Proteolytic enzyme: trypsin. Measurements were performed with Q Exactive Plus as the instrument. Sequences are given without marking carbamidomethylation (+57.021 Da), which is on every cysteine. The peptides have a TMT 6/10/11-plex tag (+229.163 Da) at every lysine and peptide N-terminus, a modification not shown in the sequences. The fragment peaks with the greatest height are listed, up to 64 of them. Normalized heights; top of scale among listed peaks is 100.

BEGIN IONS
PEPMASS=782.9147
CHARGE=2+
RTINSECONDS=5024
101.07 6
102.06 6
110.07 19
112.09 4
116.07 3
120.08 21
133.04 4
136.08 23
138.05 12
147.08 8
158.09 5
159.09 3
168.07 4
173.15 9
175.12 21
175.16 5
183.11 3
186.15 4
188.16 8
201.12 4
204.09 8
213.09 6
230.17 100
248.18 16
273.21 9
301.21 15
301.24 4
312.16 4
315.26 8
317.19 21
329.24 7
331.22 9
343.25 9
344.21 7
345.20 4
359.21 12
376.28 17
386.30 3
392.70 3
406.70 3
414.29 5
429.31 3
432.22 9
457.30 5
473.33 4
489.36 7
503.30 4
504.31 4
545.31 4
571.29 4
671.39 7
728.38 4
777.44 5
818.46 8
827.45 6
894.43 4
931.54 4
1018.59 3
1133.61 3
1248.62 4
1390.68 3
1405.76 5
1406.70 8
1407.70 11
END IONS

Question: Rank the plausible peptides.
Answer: ALQEFISDDAAR
How sure: near certain

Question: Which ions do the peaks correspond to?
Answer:
175.12	y1
317.19	y3
432.22	y4
894.43	y8
301.21	b1
414.29	b2
671.39	b4
818.46	b5
931.54	b6
1018.59	b7
1133.61	b8
1248.62	b9
158.09	y1-NH3
273.21	a1
386.30	a2
101.07	imm. Q
102.06	imm. E
112.09	imm. R-NH3
120.08	imm. F
230.17	whole tag

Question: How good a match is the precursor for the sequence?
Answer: The mass error is +3.4 ppm, as the calculated m/z is 782.9121.